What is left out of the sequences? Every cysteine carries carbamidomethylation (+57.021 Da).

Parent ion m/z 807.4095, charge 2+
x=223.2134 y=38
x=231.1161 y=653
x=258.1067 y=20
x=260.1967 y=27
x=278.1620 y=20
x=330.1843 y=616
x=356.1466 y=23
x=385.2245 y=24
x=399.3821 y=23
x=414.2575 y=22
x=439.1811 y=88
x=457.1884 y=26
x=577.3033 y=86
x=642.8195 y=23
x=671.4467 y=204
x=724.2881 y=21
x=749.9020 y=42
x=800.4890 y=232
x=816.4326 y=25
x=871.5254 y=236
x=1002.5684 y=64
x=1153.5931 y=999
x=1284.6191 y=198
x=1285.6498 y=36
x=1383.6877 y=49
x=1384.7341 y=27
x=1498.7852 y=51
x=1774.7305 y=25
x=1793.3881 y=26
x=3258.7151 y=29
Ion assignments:
y10	1153.5931
y10++	577.3033
y11 +M	1284.6191
y11++	642.8195
y12 +V	1383.6877
b2 +VM	231.1161
b3 +V	330.1843
What it could be:
1. VMVMPTSMLSNLYK, 60%
2. another sequence or form, 40%

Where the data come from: Organism: Nitrososphaera viennensis EN76. Sample details: strain: EN76; material: cells; treatment: copper limitation (TETA chelator); time: 13 days; extract: TRIzol protein extract. Proteins were subjected to digestion with trypsin. Analysis was carried out on Q Exactive Plus. Multiply charged fragments may be listed at their singly charged m/z, since the data were charge-deconvoluted.